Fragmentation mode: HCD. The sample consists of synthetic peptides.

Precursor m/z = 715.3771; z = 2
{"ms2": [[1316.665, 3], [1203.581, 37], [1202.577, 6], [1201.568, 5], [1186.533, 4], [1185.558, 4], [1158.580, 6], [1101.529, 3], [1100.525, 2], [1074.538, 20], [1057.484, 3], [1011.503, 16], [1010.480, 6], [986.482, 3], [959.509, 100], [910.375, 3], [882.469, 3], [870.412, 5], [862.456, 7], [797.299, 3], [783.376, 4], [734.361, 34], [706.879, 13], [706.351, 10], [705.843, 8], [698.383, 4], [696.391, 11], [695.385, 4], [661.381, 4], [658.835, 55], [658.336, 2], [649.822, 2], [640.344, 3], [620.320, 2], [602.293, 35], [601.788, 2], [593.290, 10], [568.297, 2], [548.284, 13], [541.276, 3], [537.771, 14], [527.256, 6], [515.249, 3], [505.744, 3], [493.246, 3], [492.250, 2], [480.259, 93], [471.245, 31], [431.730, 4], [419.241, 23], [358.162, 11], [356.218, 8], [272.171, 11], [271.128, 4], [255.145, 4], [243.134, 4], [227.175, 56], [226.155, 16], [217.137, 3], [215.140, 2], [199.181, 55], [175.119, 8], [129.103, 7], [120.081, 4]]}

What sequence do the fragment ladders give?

Precursor (2+) at m/z 715.3771: neutral mass 1428.740 Da.

The y series is read from the C-terminus and starts from water plus a proton (19.018):
y1 175.119: +156.101 = R
y2 272.171: +97.052 = P
y3 419.241: +147.070 = F
y4 548.284: +129.043 = E
y5 734.361: +186.077 = W
y6 862.456: +128.095 = K
y7 959.509: +97.053 = P
y8 1074.538: +115.029 = D
y9 1203.581: +129.043 = E
y10 1316.665: +113.084 = L/I
Final y -> MH+: 113.08 = L/I

b-ion ladder, read starting at the N-terminus, from a single proton (1.007):
b2 227.175: +226.168 = tentatively L/I + L/I
b3 356.218: +129.043 = E
b4 471.245: +115.027 = D
b5 568.297: +97.052 = P
b6 696.391: +128.094 = K
b7 882.469: +186.078 = W
b8 1011.503: +129.034 = E
b9 1158.580: +147.077 = F
Between the last b ion and the whole peptide (MH+ - H2O): 253.16 = tentatively P + R, order unknown

This spectrum was matched to ILEDPKWEFPR, which has a computed mass of 1428.740 Da. Caveat: nothing in these steps tells L from I.

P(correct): 99%
Peak annotations: 175.119 = y_1, 272.171 = y_2, 419.241 = y_3, 548.284 = y_4, 734.361 = y_5, 862.456 = y_6, 431.730 = y_6^2, 959.509 = y_7, 480.259 = y_7^2, 1074.538 = y_8, 537.771 = y_8^2, 1203.581 = y_9, 602.293 = y_9^2, 1316.665 = y_10, 658.835 = y_10^2, 227.175 = b_2, 356.218 = b_3, 471.245 = b_4, 568.297 = b_5, 696.391 = b_6, 882.469 = b_7, 1011.503 = b_8, 1158.580 = b_9, 255.145 = y_2-NH3, 1185.558 = y_9-H2O, 593.290 = y_9-H2O^2, 649.822 = y_10-H2O^2, 199.181 = a_2, 215.140 = LE-CO internal, 226.155 = PK internal, 243.134 = LE internal, 358.162 = LED internal, 541.276 = PKWE internal, 120.081 = F immonium